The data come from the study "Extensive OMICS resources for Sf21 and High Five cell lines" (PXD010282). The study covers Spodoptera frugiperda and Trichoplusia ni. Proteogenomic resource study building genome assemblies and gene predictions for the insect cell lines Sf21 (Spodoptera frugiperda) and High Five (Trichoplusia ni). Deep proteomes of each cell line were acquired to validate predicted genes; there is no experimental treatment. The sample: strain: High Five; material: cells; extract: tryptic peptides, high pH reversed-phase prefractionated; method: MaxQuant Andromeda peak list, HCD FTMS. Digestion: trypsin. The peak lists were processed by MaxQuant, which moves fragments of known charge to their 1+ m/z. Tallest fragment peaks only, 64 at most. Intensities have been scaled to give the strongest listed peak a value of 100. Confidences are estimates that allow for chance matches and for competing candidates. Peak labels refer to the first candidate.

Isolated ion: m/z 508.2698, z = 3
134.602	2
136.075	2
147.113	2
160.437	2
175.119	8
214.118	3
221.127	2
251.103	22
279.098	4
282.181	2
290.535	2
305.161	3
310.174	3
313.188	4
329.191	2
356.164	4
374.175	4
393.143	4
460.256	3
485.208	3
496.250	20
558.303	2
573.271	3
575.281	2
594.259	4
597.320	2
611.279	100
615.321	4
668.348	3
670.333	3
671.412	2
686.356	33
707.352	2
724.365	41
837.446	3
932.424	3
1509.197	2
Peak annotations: 175.119 -> y1 +R, 496.250 -> y4 +GTY, 611.279 -> y5 +N(+0.98), 724.365 -> y6 +I, 837.446 -> y7 +I, 615.321 -> b5, 686.356 -> b6 +A, 594.259 -> y5-17, 356.164 -> b3-17, 485.208 -> b4-17, 668.348 -> b6-18, 374.175 -> int. LME, 136.075 -> imm(Y)
Proposed sequence: QLMELAIIN(+0.98)GTYR (confidence 0.99)
Modified residues: deamidation on N9 | Molecular formula: C67H111N17O21S | Calculated mass: 1521.7861 Da | Intensity explained: 74%